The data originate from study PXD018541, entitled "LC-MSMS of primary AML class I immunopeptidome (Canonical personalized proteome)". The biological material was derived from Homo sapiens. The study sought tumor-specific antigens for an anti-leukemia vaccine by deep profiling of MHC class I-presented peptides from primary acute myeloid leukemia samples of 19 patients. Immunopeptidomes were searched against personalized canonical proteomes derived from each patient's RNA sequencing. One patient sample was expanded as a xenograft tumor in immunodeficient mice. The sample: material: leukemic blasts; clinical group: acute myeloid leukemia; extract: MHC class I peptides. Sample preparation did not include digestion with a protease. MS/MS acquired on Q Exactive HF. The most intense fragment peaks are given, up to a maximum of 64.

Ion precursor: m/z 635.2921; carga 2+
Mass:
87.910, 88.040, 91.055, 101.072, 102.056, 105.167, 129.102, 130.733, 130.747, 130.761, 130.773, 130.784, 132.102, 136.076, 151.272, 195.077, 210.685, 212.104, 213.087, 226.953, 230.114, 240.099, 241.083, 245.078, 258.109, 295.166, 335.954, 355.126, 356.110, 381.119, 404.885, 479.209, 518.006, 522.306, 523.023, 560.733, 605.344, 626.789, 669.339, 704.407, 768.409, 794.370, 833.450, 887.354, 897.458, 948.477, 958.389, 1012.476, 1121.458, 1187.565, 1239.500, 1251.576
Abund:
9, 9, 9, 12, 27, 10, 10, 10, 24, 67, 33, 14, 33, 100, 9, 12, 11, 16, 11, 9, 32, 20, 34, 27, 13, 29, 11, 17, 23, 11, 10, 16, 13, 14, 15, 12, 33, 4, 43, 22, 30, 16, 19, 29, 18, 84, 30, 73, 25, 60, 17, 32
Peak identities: [(88.04, "imm D"), (101.07, "a1"), (102.06, "imm E"), (132.10, "y1"), (136.08, "imm Y"), (230.11, "a2"), (240.10, "b2-H2O"), (241.08, "b2-NH3"), (245.08, "ED internal"), (258.11, "b2"), (295.17, "y2"), (355.13, "b3-H2O"), (356.11, "b3-NH3"), (479.21, "b8-H2O++"), (522.31, "y4"), (605.34, "y5-CH4SO"), (669.34, "y5"), (704.41, "y6-CH4SO"), (768.41, "y6"), (833.45, "y7-CH4SO"), (887.35, "b7-NH3"), (897.46, "y7"), (948.48, "y8-CH4SO"), (958.39, "b8-NH3"), (1012.48, "y8"), (1121.46, "b9-NH3")]
Top hit: QEDEVM[Oxidation]RAYL - 99%
PTMs: oxidation on M6
Calculated mass: 1268.5707 Da
Mass error: -0.8 ppm
Explained intensity: 64%
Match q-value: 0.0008
Source protein: Actin-related protein 2/3 complex subunit 3 (ARPC3, O15145)
Residues: 124-133
Species: Homo sapiens
Observed mass: 1268.570 Da
Order not fixed by the main ion series: Q1-E2, R7-A8